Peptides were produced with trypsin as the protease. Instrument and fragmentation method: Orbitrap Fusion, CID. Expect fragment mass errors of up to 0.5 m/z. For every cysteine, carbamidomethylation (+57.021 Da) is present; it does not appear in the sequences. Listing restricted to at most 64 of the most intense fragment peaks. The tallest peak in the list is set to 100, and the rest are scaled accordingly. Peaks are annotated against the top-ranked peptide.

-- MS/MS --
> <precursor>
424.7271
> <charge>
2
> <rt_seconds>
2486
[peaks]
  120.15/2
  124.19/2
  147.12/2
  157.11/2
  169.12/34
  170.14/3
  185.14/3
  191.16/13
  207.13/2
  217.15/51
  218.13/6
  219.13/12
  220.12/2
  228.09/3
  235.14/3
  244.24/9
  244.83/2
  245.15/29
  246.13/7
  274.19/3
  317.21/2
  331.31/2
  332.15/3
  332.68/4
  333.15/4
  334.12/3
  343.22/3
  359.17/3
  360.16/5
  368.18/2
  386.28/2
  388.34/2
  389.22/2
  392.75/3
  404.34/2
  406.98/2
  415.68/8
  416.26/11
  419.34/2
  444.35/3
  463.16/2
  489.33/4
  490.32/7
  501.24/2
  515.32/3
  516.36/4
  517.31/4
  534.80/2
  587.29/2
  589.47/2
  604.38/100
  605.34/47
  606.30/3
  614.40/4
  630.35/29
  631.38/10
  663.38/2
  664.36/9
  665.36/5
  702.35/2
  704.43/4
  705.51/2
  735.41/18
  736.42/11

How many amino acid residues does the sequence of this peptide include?
8 residues in total.

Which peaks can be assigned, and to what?
120.15,imm F
244.24,y2
343.22,y3
359.17,b4
415.68,p-H2O^2
490.32,y4
587.29,b6-H2O
589.47,y5
704.43,y6
705.51,y6 iso1

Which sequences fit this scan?
* GSDVFVPK (0.90)
* LMDTAGLK (0.05)
Another sequence also explains some of the peaks.

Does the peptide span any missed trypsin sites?
There are none.

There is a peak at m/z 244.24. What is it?
m/z 244.24 is due to y2, that is, the last 2 residues (PK), charge 1+.

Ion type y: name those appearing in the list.
y2, y3, y4, y5 and y6.